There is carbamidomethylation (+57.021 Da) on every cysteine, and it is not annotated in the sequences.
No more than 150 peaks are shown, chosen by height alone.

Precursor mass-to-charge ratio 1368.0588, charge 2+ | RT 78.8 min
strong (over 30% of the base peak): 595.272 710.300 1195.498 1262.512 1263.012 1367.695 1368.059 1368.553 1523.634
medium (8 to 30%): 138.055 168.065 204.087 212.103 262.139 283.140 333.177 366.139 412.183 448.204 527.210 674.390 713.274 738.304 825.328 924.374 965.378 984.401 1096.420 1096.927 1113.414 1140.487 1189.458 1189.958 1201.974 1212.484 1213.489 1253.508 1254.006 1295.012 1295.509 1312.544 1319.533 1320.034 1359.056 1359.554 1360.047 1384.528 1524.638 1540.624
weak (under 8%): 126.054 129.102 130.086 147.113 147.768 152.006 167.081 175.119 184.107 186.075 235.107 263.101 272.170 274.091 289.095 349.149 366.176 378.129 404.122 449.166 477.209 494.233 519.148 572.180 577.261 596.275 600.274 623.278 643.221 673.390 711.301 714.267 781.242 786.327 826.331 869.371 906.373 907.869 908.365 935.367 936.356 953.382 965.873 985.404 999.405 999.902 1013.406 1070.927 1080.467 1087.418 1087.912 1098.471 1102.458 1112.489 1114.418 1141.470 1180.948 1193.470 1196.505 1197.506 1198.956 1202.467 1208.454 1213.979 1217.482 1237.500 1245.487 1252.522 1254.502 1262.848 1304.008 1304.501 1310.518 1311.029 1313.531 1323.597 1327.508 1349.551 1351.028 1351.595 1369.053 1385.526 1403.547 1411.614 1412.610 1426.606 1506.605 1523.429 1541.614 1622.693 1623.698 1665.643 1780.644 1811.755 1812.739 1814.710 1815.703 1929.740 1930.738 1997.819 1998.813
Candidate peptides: {"PNPGQEDADRDGVGDVCQDDFDADK": 0.99}
Mods: only the fixed ones
Formula: C109H163N33O48S
Intensity explained: 72%
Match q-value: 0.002
From protein: Cartilage oligomeric matrix protein (COMP, P49747)
Protein positions: 488-512
Cleavage: one end was not made by the enzyme
Residues the ladder does not order: P3-G4, A8-D9
Peak identities: y1 +K at 147.113, y2 +D at 262.139, y3 +A at 333.177, y4 +D at 448.204, y5 +F at 595.272, y6 +D at 710.300, y7 +D at 825.328, y8 +Q at 953.382, y9 +C at 1113.414, y10 +V at 1212.484, y11 +D at 1327.508, y12 +G at 1384.528, y14 +GV at 1540.624, y16 +RD at 1811.755, y16++ at 906.373, y18 +AD at 1997.819, y18++ at 999.405, y23++ at 1262.512, y24++ +N at 1319.533, b2 +PN at 212.103, b4 +PG at 366.176, b5 +Q at 494.233, b6 +E at 623.278, b7 +D at 738.304, b9 +AD at 924.374, b10 +R at 1080.467, b11 +D at 1195.498, b12 +G at 1252.522, b13 +V at 1351.595, b15 +GD at 1523.634, b16 +V at 1622.693, b19++ +CQD at 1013.406, b20++ +D at 1070.927, b22++ +FD at 1201.974, b23++ +A at 1237.500, b24++ +D at 1295.012, y1-H2O at 129.102, y1-NH3 at 130.086, y5-H2O at 577.261, y8-H2O at 935.367, y8-NH3 at 936.356, y23-H2O++ at 1253.508, y24-H2O++ at 1310.518, b4-NH3 at 349.149, b5-NH3 at 477.209, b15-NH3 at 1506.605, b22-NH3++ at 1193.470, a2 at 184.107, a13 at 1323.597, p-H2O++ at 1359.056, p++ at 1368.059, int(DF-CO) at 235.107, int(DF) at 263.101, int(PGQ) at 283.140, int(CQ) at 289.095, int(DDF) at 378.129, int(CQD) at 404.122, int(PGQE) at 412.183, int(DFDA) at 449.166, int(CQDD) at 519.148, int(PGQED) at 527.210, y5 13C at 596.275, y6 13C at 711.301, y7 13C at 826.331, y18++ 13C at 999.902, y9 13C at 1114.418, b11 13C at 1196.505, b11 13C2 at 1197.506, b22++ 13C at 1202.467, y10 13C at 1213.489, y23-H2O++ 13C at 1254.006, y23-H2O++ 13C2 at 1254.502, y23++ 13C at 1263.012, b24++ 13C at 1295.509, y24-H2O++ 13C at 1311.029, y24++ 13C at 1320.034, p-H2O++ 13C at 1359.554, p-H2O++ 13C2 at 1360.047, p++ 13C at 1368.553, p++ 13C2 at 1369.053, y12 13C at 1385.526, b15 13C at 1524.638, b16 13C at 1623.698, y18 13C at 1998.813

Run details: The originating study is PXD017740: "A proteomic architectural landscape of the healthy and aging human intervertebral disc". Material from Homo sapiens was analysed. The sample: material: intervertebral disc; extract: 4M guanidine hydrochloride extract, tryptic peptides; fraction: high pH reversed-phase fraction 2. Proteolytic enzyme: trypsin. Fragmentation: HCD; instrument: Orbitrap Fusion Lumos.